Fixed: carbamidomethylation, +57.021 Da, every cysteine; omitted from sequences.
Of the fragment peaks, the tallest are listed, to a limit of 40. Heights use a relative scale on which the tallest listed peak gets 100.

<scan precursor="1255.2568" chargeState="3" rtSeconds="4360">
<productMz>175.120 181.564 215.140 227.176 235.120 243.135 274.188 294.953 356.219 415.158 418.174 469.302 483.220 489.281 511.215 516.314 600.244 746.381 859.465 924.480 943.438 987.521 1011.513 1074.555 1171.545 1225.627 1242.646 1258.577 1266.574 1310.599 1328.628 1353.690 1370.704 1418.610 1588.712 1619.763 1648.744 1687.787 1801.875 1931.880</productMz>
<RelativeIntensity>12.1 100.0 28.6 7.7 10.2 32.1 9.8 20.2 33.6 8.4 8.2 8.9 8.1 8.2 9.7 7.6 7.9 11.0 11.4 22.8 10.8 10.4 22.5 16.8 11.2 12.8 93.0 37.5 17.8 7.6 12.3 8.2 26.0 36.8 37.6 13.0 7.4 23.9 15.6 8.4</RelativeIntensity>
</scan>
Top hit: LDGGNAYAGTIISPHYDSMLVK(ac)CSCSGSTYEIVR (90%)
Modifications: acetylation on K22
Chemical formula: C161H251N43O55S3
Calculated mass: 3762.7328 Da
Precursor error: +4.2 ppm
Share of listed intensity explained: 31%
Backbone bonds with an ion: 10 of 33
Protein match: Pyruvate carboxylase 1 (PYC1, P11154)
Taxon: Saccharomyces cerevisiae
Precursor neutral mass: 3762.749 Da
Residues the ladder does not order: L1-L20, G27-Y30, E31-I32
Peak identities: 175.12 is y(1) | 274.19 is y(2) | 418.17 is int(K(ac)CS) | 511.22 is b(6)-NH3 | 516.31 is y(4) | 600.24 is int(PHYDS) | 924.48 is y(8) | 1011.51 is y(9) | 1171.55 is y(10) | 1258.58 is y(11) | 1418.61 is y(12) | 1588.71 is y(13) | 1687.79 is y(14)

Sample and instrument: Biological source: Saccharomyces cerevisiae. Bead-beating lysis, reduction/alkylation, LysC digestion (or Sulfo-NHS acetylation plus trypsin for Lys variants), C18 stage-tip desalting; C18 nanoLC 95-min gradient, Orbitrap Eclipse data-dependent HCD MS/MS. Experimental condition: material: cells; medium: medium lacking leucine and uracil. Protein digestion was performed with trypsin. Fragmentation by HCD; spectra measured on Orbitrap Eclipse.